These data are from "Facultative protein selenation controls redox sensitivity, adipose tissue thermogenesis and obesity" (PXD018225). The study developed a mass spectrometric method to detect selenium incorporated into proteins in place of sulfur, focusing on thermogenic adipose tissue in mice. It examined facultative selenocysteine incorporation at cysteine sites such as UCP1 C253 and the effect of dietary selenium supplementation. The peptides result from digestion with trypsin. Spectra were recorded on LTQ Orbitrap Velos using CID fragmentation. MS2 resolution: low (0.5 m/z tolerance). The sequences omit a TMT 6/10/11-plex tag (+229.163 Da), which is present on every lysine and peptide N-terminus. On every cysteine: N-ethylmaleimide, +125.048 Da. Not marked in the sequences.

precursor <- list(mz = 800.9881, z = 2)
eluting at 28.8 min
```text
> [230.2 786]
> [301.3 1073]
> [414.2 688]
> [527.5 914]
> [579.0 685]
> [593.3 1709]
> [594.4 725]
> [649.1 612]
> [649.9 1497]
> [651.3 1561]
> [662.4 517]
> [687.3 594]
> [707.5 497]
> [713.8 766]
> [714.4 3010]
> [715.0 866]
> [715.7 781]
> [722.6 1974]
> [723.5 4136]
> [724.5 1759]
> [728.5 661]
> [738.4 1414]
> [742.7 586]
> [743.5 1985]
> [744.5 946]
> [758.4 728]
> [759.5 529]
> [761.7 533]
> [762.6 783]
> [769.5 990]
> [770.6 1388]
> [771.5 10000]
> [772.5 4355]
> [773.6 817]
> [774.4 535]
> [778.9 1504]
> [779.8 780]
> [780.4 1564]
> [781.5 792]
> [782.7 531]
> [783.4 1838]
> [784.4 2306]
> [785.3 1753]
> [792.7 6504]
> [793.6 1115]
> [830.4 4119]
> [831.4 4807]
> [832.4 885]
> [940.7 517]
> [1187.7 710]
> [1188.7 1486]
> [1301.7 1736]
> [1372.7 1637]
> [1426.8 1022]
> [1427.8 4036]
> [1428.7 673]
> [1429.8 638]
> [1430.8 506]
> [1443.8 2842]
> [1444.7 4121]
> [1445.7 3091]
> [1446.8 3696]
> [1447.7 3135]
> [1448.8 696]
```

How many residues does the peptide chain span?
Peptide length = 10 residues.

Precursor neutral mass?
From (m/z − 1.00728) × 2 we get 1599.962 Da.

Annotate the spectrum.
662.4 y5 | 830.4 y7 +PA | 1187.7 y8 +K | 651.3 y9^2+ +L | 301.3 b1 +A | 414.2 b2 +L | 771.5 b3 +K | 527.5 b6^2+ +PAN | 1426.8 b9 +MLE | 714.4 b9^2+ | 743.5 a3 | 772.5 b3 M+1

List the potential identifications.
ALKPANMLER (99%)

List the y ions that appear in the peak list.
y5, y7, y8 and y9.

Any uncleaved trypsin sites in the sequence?
Zero missed sites.

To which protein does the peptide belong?
N-alpha-acetyltransferase 15, NatA auxiliary subunit (Naa15, Q80UM3), residues 267 to 276.